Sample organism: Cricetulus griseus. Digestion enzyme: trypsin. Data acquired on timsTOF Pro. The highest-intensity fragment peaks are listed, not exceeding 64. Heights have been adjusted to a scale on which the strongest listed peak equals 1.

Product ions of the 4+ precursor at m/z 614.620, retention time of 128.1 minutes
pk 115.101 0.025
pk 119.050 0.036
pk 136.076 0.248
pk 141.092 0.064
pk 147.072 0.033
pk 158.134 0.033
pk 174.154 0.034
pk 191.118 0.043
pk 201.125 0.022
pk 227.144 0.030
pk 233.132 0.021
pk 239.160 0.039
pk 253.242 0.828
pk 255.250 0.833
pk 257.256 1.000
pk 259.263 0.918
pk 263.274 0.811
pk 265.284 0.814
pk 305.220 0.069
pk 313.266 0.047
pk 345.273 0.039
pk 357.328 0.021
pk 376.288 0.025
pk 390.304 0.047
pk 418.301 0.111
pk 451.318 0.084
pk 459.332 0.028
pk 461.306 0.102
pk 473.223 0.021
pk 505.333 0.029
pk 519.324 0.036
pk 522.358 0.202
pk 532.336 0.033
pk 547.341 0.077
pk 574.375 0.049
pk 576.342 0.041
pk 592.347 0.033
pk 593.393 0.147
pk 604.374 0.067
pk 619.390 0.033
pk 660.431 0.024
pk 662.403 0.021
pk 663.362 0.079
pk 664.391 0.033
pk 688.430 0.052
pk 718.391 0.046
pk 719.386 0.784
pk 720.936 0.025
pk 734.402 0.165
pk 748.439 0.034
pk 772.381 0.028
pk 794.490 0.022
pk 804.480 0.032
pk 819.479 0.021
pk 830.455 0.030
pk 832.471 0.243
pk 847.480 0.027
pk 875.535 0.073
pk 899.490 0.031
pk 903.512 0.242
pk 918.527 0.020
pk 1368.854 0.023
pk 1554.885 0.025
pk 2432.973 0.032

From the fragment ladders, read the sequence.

Neutral mass 2454.451 Da (precursor m/z 614.620, 4+).

From a start of water plus a proton (19.018), the y ions read from the C-terminal end:
y1 451.318: +432.300 = K(+304.21)
y2 522.358: +71.040 = A
y3 593.393: +71.035 = A
Gap from the last y ion to MH+: 1862.07 = a stretch that the mass alone does not identify

b series from the N-terminal end, starting value H+ (1.007):
b1 418.301: +417.294 = L/I with the terminal +304.21
b2 547.341: +129.040 = E
b3 604.374: +57.033 = G
b4 719.386: +115.012 = D
b5 832.471: +113.085 = L/I
b6 903.512: +71.041 = A

b 903.512 plus y 593.393 differs from the neutral mass plus two protons by 959.56 = a stretch that the mass alone does not identify

From these steps alone: (tmtpro)-LEGDLA<959.56>AAK(tmtpro). I and L are not distinguished.

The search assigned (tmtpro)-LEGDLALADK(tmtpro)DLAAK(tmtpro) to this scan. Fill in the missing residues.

959.56 Da is LADK(tmtpro)DL, whose residues add up to 959.561.
The whole peptide comes to 2454.452 Da, against 2454.451 measured.

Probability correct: 99%
Fragment assignments: {"390.304": "a1", "418.301": "b1", "451.318": "y1", "505.333": "y2-NH3", "522.358": "y2", "547.341": "b2", "593.393": "y3", "604.374": "b3", "663.362": "internal DK(tmtpro)D", "719.386": "b4", "734.402": "internal ADK(tmtpro)D", "804.480": "y5-NH3", "832.471": "b5", "903.512": "b6", "1368.854": "y7"}